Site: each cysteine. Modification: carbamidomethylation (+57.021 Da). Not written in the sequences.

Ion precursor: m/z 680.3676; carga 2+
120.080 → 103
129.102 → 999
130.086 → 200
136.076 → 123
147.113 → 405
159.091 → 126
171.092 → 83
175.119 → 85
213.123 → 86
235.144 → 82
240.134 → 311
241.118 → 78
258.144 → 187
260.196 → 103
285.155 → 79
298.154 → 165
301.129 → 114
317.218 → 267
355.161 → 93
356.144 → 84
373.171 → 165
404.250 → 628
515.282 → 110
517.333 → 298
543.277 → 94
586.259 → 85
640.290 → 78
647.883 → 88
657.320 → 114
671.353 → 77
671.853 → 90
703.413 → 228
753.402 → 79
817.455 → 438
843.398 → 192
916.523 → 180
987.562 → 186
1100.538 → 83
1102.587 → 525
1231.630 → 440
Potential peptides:
1. KEDAVNWLSGLK 99%
PTMs: none | Precursor mass error: +0.9 ppm | Order not shown by the fragments: none
Identified fragments: y1-H2O = 129.102; y1-NH3 = 130.086; y1 = 147.113; immonium W = 159.091; b2-H2O = 240.134; b2-NH3 = 241.118; b2 = 258.144; y2 = 260.196; int(AVN) = 285.155; int(NW) = 301.129; y3 = 317.218; b3-H2O = 355.161; b3-NH3 = 356.144; b3 = 373.171; y4 = 404.250; a5 = 515.282; y5 = 517.333; b5 = 543.277; b6-NH3 = 640.290; b6 = 657.320; p-NH3^2+ = 671.853; y6 = 703.413; y7 = 817.455; b7 = 843.398; y8 = 916.523; y9 = 987.562; b10 = 1100.538; y10 = 1102.587; y11 = 1231.630

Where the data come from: Species sampled: Homo sapiens. Sample details: clinical group: histologically normal; time: adult; material: B cells; extract: basic reversed-phase peptide fractionation; method: basic reversed-phase fractionation, LTQ Orbitrap Elite; fraction: 18. Note that fragmentation was by HCD.